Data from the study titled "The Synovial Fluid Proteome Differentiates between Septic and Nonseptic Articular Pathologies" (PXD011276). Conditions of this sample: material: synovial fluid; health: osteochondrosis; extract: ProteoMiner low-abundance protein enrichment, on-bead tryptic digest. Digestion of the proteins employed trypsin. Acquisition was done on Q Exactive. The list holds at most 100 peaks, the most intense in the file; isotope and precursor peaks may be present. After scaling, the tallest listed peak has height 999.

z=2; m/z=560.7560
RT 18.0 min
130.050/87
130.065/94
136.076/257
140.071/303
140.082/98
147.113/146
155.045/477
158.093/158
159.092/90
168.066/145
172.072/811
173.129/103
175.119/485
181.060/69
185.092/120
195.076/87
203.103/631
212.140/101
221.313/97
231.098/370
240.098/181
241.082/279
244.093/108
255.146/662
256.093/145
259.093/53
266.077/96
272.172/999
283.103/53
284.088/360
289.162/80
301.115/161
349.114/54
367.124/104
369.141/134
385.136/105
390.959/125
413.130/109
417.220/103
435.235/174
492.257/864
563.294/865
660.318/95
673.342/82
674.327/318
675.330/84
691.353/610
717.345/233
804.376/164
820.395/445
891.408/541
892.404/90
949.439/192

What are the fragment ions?
175.119 y1, 272.172 y2, 435.235 y3, 492.257 y4, 563.294 y5, 691.353 y6, 820.395 y7, 949.439 y8, 172.072 b2, 301.115 b3, 158.093 y1-17, 255.146 y2-17, 674.327 y6-17, 155.045 b2-17, 283.103 b3-18, 284.088 b3-17, 413.130 b4-17, 231.098 int(EE-28), 241.082 int(EE-18), 244.093 int(NE), 259.093 int(EE), 136.076 imm Y, 675.330 y6-17 M+1

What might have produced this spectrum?
GNEEQAGYPR
Chance of being right: 0.99

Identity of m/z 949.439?
Ion: y8. m/z: 949.439. Corresponds to the last 8 residues (EEQAGYPR), charge 1+.

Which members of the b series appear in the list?
b2 and b3.